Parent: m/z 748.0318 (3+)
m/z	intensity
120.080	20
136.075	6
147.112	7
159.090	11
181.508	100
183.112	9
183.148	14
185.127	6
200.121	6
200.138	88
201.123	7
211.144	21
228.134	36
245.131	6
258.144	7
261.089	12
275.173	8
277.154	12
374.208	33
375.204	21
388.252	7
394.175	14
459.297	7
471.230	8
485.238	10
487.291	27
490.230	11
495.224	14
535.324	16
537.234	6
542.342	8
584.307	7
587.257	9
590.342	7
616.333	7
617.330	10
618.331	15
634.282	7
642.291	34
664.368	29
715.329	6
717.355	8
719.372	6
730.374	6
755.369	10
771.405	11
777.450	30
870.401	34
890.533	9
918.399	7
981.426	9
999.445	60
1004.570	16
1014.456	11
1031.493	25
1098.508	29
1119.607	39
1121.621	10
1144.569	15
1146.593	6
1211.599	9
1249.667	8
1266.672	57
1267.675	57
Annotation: 147.112 (y1 +K), 394.175 (y3 +SC[Carbamidomethyl]), 495.224 (y4 +T), 642.291 (y5 +F), 755.369 (y6 +I), 870.401 (y7 +D), 999.445 (y8 +E), 1098.508 (y9 +V), 1211.599 (y10 +L), 185.127 (b2 +LA), 542.342 (b5 +LML), 771.405 (b7 +ND), 1031.493 (b9 +ME), 1144.569 (b10 +L), 981.426 (y8-H2O), 1014.456 (b9-NH3), 120.080 (imm F)
Rank 1: LALMLNDMELVEDIFTSC[Carbamidomethyl]K
Conf.: very strong, 99%
Modifications: carbamidomethylation on C18 | Chemical formula: C97H160N22O32S3 | Theoretical neutral mass: 2241.0731 Da | Error: +0.2 ppm | Explained intensity: 27% | Backbone bonds with an ion: 12 of 18 | Protein: 26S proteasome non-ATPase regulatory subunit 2 (PSMD2, Q13200) | Location: 268-286
Likely co-fragmented peptide: NLFDNLIEFLQK, charge 2, m/z 747.40; its peaks: 228.134 (b2), 275.173 (y2), 375.204 (b3), 388.252 (y3), 490.230 (b4), 535.324 (y4), 664.368 (y5), 717.355 (b6), 777.450 (y6), 890.533 (y7), 1004.570 (y8), 1119.607 (y9), 1266.672 (y10)

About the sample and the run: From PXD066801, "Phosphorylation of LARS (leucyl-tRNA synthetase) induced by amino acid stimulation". Sample source (organism): Homo sapiens. Sample details: strain: HEK293T; material: cells; genotype: overexpression of FLAG-tagged LARS; extract: anti-FLAG affinity purification, in-gel digest of LARS band. The proteins underwent trypsin digestion. Acquisition was done on Orbitrap Eclipse.